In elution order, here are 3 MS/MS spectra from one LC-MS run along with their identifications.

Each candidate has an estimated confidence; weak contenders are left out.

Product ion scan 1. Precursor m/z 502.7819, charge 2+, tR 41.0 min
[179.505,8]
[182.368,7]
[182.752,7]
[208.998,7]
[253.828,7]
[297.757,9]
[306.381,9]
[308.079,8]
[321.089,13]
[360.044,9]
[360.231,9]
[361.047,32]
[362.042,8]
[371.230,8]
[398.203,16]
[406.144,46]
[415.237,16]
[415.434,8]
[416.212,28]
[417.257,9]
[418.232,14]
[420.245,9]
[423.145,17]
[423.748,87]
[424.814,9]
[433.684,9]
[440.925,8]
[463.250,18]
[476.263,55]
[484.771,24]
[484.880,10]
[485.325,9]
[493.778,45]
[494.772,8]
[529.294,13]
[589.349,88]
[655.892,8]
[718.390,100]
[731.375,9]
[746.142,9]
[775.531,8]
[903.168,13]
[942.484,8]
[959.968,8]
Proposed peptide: GTKEICVVR - 95%
Error: +0.8 ppm | Order taken from the database: G1-T2, C6-V7, V8-R9
Fragment annotation:
718.390 y6
589.349 y5
423.748 y7^2+
476.263 y4
493.778 precursor-H2O^2+
416.212 b4
398.203 b4-H2O
415.237 y7-NH3^2+
529.294 b5
731.375 b7
371.230 internal-KEI

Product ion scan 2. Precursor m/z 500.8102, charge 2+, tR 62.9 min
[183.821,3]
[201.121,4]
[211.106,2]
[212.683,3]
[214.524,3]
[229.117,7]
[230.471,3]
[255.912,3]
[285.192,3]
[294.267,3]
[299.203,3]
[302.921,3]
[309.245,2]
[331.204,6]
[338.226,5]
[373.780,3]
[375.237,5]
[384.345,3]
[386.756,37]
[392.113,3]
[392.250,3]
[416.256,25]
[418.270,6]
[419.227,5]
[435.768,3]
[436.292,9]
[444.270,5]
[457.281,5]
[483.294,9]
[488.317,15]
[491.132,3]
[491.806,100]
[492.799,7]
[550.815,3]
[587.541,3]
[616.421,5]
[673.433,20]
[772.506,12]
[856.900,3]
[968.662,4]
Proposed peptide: EVVGKIRSL - 98%
Error: -1.8 ppm | Order taken from the database: R7-L9
Fragment annotation:
491.806 precursor-H2O^2+
386.756 y7^2+
673.433 y6
488.317 y4
772.506 y7
436.292 y8^2+
229.117 b2
616.421 y5
375.237 y3
201.121 a2
285.192 internal-VGK
211.106 b2-H2O

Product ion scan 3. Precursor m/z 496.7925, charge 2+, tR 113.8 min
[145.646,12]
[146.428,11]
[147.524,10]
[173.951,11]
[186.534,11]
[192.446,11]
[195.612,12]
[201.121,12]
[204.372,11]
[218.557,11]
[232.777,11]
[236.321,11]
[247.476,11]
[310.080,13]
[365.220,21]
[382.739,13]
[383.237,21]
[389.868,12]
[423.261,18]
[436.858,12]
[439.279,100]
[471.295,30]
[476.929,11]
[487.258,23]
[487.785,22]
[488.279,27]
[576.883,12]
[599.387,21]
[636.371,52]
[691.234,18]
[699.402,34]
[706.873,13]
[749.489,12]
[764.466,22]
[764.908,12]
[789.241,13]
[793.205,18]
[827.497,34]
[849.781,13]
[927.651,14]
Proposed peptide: DLKSALAKF - 95%
Error: +0.2 ppm | Order taken from the database: S4-L6
Fragment annotation:
439.279 y8^2+
636.371 y6
699.402 b7
827.497 b8
488.279 precursor-NH3^2+
764.466 y7
487.785 precursor-H2O^2+
365.220 y3
382.739 y7^2+
201.121 a2

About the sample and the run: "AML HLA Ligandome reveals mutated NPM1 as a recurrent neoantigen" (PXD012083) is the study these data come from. The sample derives from Homo sapiens. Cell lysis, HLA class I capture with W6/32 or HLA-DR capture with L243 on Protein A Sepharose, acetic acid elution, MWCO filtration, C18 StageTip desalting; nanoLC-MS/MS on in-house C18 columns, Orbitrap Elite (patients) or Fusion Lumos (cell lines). Sample details: material: peripheral blood mononuclear cells; clinical group: acute myeloid leukemia; extract: HLA-bound peptides (immunoprecipitation). The peptides were not produced by a protease digestion step. Spectra were acquired by CID fragmentation.